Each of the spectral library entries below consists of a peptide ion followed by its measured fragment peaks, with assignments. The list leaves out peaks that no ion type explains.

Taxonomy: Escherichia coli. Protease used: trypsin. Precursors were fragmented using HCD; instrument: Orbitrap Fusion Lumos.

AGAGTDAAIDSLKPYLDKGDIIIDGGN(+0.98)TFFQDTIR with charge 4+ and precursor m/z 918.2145
175.119	10	y1
200.103	14	b3
257.125	11	b4
340.163	16	b5-H2O
358.173	8	b5
389.252	15	y3
463.742	13	y7++
473.201	7	b6
504.279	18	y4
571.779	9	y9++
597.265	7	b8-H2O
628.801	10	y11++
632.338	32	y5
779.407	55	y6
913.714	41	prec-H2O++++
913.964	100	prec-NH3++++
914.215	98	prec-NH3++++ iso1
926.476	81	y7
1025.495	7	b12-H2O
1027.524	22	y8
1066.547	12	y29+++
1093.574	14	b22++
1104.896	22	y30+++
1138.578	13	y31+++
1142.551	24	y9
1150.116	14	b23++
1157.586	27	y32+++
1171.599	10	b13
1172.598	11	b13 iso1
1181.265	10	y33+++
1199.573	18	y10
1207.630	9	b24++
1208.130	19	b24++ iso1
1250.128	17	y22++
1250.630	31	y22++ iso1
1256.594	39	y11
1264.652	11	b26++
1371.622	51	y12
1484.707	26	y13
1597.790	9	y14
Posterior probability: 99%